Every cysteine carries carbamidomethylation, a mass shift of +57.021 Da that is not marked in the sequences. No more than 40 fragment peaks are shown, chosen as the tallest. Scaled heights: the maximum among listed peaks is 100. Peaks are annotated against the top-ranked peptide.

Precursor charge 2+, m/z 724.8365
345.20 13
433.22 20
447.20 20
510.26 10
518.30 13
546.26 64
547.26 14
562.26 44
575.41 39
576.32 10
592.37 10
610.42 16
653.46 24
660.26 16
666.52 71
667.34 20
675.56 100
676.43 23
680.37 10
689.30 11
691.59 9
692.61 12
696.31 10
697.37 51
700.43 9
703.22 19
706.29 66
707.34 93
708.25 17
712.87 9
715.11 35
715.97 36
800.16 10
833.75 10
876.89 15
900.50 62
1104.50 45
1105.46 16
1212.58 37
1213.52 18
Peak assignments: 1104.50 [b9], 1212.58 [y10], 715.97 [parent-H2O 2+], 1213.52 [y10 13C], 1105.46 [b9 13C], 345.20 [y3]
Peptide candidates:
#1 HVYCCDGLVPTK 60%

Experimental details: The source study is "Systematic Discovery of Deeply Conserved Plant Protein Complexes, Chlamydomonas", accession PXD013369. Organism of origin: Chlamydomonas reinhardtii. Conditions of this sample: run type: fraction series; material: whole cells; fraction: 50. Protease: trypsin. Tandem mass spectra were obtained by CID. Fragments were measured at unit resolution, so match them within 0.5 m/z.